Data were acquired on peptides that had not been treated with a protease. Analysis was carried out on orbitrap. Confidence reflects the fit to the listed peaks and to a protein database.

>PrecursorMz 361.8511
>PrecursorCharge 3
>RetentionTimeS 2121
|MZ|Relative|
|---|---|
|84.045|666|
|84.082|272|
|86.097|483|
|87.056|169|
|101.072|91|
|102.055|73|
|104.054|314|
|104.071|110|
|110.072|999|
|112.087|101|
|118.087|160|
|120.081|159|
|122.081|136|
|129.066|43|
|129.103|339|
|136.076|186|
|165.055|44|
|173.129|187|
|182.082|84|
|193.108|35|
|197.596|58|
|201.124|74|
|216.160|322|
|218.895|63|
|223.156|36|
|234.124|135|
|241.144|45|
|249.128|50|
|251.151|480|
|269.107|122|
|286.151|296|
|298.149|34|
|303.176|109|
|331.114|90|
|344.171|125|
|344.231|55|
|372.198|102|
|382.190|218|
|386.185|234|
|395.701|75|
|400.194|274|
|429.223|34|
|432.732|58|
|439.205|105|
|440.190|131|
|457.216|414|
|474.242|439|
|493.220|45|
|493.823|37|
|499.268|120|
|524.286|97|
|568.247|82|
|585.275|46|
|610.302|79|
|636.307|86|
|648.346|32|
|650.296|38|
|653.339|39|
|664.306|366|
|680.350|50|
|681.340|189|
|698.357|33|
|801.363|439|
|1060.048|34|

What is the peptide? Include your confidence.
RENGQLHMV (99%)

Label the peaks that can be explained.
y_1 at 118.087, y_2 at 249.128, y_3 at 386.185, y_4 at 499.268, b_2 at 286.151, b_3 at 400.194, b_4 at 457.216, b_5 at 585.275, b_6 at 698.357, y_5-NH3 at 610.302, b_4-H2O at 439.205, b_4-NH3 at 440.190, b_5-NH3 at 568.247, b_6-H2O at 680.350, b_6-NH3 at 681.340, a_3 at 372.198, a_4 at 429.223, int(LH-CO) at 223.156, int(LH) at 251.151, int(HM) at 269.107, int(LHM) at 382.190, imm E-H2O at 84.045, imm L/I at 86.097, imm N at 87.056, imm Q at 101.072, imm E at 102.055, imm M at 104.054, imm H at 110.072, imm R-NH3 at 112.087